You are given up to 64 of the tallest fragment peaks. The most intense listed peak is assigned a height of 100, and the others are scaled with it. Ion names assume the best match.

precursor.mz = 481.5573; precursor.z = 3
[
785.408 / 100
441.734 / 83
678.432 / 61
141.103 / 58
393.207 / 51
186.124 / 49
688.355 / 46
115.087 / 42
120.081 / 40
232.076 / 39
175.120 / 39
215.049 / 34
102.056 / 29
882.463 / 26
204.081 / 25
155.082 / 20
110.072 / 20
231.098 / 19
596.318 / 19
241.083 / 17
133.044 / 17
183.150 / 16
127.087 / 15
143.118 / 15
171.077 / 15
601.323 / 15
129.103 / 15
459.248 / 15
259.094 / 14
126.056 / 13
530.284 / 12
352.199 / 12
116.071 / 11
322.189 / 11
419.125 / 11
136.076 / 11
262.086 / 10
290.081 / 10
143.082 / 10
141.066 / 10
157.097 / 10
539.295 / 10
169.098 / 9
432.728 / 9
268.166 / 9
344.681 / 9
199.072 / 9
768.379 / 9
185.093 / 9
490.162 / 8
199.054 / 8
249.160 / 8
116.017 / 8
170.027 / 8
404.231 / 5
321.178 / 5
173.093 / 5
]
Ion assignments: {"175.120": "y1 +R", "322.189": "y2 +F", "459.248": "y3 +H", "530.284": "y4 +A", "601.323": "y5 +A", "688.355": "y6 +S", "344.681": "y6^2+", "785.408": "y7 +P", "393.207": "y7^2+", "882.463": "y8 +P", "441.734": "y8^2+", "232.076": "b2 +AC[+57.0215]", "490.162": "b4 +EE", "768.379": "y7-NH3", "432.728": "y8-H2O^2+", "204.081": "a2", "115.087": "int AA-CO", "141.103": "int AP-CO", "143.082": "int AA", "157.097": "int PS-CO", "169.098": "int AP", "185.093": "int PS", "231.098": "int EE-CO", "241.083": "int EE-H2O", "259.094": "int EE", "262.086": "int C[+57.0215]E-CO", "290.081": "int C[+57.0215]E", "419.125": "int C[+57.0215]EE", "102.056": "E immonium", "110.072": "H immonium", "120.081": "F immonium", "133.044": "C(cam) immonium"}
Possible peptides: {"AC[+57.0215]EEAPPSAAHFR": 0.99}
PTMs: carbamidomethylation on C2
Monoisotopic mass: 1441.6408 Da
Intensity explained: 68%
Cleavages seen: 10 of 12
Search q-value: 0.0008
Taxon: Homo sapiens
Precursor neutral mass: 1441.650 Da
Residues whose order the peaks leave open: A1-C2

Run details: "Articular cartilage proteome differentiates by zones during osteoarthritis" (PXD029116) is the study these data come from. Biological source: Homo sapiens. The sample: material: articular cartilage; extract: superficial zone. Protease for the digest: trypsin. Spectra were acquired on Q Exactive.